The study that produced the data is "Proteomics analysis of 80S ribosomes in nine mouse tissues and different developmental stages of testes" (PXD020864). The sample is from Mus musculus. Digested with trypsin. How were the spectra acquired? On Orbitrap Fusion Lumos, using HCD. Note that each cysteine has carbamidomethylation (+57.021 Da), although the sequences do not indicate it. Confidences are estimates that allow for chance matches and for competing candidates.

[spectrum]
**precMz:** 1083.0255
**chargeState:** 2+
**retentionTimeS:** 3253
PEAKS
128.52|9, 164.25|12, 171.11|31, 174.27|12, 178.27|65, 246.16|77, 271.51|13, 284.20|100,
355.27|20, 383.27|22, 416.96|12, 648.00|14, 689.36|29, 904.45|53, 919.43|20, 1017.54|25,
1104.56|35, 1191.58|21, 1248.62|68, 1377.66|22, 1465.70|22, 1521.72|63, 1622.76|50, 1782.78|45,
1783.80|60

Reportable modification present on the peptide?
No, none.

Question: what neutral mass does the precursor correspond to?
2164.036 Da. Working: subtract the proton mass 1.00728 from the m/z, then multiply by 2.

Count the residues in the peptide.
Residues: 21.

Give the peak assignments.
m/z 171.11: b2
m/z 246.16: y2
m/z 284.20: b3
m/z 355.27: a4
m/z 383.27: b4
m/z 689.36: y6
m/z 904.45: y8
m/z 1017.54: y9
m/z 1104.56: y10
m/z 1191.58: y11
m/z 1248.62: y12
m/z 1377.66: y13
m/z 1521.72: y15
m/z 1622.76: y16
m/z 1782.78: y17
m/z 1783.80: y17 isotope

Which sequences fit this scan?
VALVCTGSEGSSITNSQLDAR
Estimated confidence: 0.99
Alternatives: none in contention

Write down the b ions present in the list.
b2, b3 and b4.

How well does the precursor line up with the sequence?
From the calculated m/z, 1083.0288, an error of -3.0 ppm follows.

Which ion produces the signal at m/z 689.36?
m/z 689.36, ion y6, the last 6 residues (SQLDAR), charge 1+.